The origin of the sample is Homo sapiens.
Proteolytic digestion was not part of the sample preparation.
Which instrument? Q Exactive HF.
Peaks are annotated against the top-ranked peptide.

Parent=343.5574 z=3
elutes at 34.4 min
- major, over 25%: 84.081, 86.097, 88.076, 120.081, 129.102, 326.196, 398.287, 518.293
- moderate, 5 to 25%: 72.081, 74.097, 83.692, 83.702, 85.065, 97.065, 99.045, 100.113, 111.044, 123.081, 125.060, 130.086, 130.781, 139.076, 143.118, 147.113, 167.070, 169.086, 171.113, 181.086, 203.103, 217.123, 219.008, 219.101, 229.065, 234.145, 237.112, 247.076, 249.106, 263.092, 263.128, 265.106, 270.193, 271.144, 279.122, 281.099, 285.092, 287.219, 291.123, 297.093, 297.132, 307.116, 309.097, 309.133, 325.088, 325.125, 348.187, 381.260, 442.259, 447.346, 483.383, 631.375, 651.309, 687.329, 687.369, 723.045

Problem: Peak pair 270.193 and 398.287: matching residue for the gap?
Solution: The interval measures 128.094 and matches lysine (K), residue mass 128.095.

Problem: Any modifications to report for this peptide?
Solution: No modification to report.

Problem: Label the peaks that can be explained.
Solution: 147.113 y(1) +K | 234.145 y(2) +S | 348.187 y(3) +N | 518.293 y(5) +GL | 631.375 y(6) +I | 270.193 b(2) +RI | 398.287 b(3) +K | 129.102 y(1)-H2O | 130.086 y(1)-NH3 | 381.260 b(3)-NH3 | 84.081 Imm-K-NH3 | 86.097 Imm-L/I

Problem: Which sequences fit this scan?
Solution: RIKIGLNSK (99%)

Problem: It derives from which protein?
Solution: Pre-mRNA-processing-splicing factor 8 (PRPF8, Q6P2Q9), residues 1298 to 1306.